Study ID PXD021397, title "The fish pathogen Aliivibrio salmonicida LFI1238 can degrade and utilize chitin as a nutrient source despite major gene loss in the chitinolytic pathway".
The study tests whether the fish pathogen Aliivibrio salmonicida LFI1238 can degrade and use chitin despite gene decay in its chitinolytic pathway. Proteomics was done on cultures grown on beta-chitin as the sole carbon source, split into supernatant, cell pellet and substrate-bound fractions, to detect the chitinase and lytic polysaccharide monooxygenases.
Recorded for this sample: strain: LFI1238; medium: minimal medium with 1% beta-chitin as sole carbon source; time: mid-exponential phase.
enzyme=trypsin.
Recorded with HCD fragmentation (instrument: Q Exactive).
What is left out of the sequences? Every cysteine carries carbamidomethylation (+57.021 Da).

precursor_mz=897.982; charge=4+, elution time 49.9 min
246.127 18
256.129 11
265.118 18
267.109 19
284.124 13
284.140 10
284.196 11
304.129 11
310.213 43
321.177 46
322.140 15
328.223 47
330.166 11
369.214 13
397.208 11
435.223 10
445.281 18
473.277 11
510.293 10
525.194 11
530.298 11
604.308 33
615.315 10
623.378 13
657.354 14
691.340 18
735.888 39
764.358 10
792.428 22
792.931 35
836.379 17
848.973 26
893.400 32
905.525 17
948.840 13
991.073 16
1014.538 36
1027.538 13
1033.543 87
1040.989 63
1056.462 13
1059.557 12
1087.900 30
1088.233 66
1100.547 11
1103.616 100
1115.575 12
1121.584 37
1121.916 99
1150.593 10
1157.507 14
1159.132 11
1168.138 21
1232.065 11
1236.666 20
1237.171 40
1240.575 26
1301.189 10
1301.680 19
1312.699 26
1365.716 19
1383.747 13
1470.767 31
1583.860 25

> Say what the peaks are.
321.177  y3
604.308  y5
691.340  y6
1059.557  y10
1312.699  y12
1383.747  y13
1470.767  y14
735.888  y14^2
1583.860  y15
792.428  y15^2
848.973  y16^2
1103.616  y21^2
1168.138  y22^2
1236.666  y23^2
1301.189  y24^2
1365.716  y25^2
1014.538  y28^3
1033.543  y29^3
1087.900  y30^3
1121.584  y31^3
328.223  b3
1159.132  y22-H2O^2
310.213  b3-H2O
473.277  b4-H2O
530.298  b5-H2O
256.129  int. GPT
265.118  int. TY
267.109  int. EH
284.124  int. PEG
284.140  int. PW
284.196  int. GLL
304.129  int. TYG-H2O
322.140  int. TYG
369.214  int. GPTI
397.208  int. PEGL
435.223  int. LTYG
510.293  int. PEGLL
525.194  int. EEHE
623.378  int. PEGLLL
792.931  y15^2 isotope
1088.233  y30^3 isotope
1121.916  y31^3 isotope
1237.171  y23^2 isotope
1301.680  y24^2 isotope

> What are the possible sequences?
#1 LLTYGPTIEEHEPEGLLLLSAPRPGTISPWSSK (99%)

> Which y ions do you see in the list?
y3, y5, y6, y10, y12, y13, y14, y15, y16, y21, y22, y23, y24, y25, y28, y29, y30 and y31.

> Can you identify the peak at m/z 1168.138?
The peak at m/z 1168.138 is y22^2: the last 22 residues (EPEGLLLLSAPRPGTISPWSSK), charge 2+.

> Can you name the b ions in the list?
b3.

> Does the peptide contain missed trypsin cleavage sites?
Count: 0.